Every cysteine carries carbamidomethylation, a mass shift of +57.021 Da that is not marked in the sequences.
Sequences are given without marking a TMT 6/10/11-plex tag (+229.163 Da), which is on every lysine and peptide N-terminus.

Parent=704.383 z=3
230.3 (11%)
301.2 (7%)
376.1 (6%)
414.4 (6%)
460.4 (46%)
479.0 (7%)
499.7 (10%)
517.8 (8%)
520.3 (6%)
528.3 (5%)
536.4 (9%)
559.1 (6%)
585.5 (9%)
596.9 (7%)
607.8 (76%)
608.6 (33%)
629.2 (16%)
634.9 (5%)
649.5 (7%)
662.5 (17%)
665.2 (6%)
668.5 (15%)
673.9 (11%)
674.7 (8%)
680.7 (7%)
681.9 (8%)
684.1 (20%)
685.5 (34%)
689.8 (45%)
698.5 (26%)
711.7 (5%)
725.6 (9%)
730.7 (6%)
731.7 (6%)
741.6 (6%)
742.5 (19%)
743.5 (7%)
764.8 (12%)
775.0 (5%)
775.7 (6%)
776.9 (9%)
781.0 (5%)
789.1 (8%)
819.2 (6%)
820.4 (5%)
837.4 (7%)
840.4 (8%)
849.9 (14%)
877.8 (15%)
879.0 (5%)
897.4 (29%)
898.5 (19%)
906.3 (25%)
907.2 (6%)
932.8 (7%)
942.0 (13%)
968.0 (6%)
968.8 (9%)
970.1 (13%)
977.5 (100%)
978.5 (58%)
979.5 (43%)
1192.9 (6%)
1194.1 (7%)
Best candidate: not identified
Measured neutral mass: 2110.127 Da

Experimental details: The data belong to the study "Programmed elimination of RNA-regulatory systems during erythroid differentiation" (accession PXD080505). Species in the dataset: Homo sapiens and Mus musculus. The study asks how the CTLH (GID) ubiquitin ligase complex, directed by YPEL5, eliminates RNA-regulatory proteins during late erythropoiesis. These runs are the 12 basic reversed-phase fractions of one TMT-multiplexed proteomics experiment on sorted blood reticulocytes, apparently comparing mice deficient in UBE2H or MAEA (CTLH pathway components) with controls. Sample conditions: material: sorted blood reticulocytes; method: TMT multiplexed, SPS-MS3 with FAIMS; fraction: BPRP fraction 02. The peptides come from proteins digested with trypsin. Ions fragmented via CID. Fragment m/z values are accurate only to about 0.5.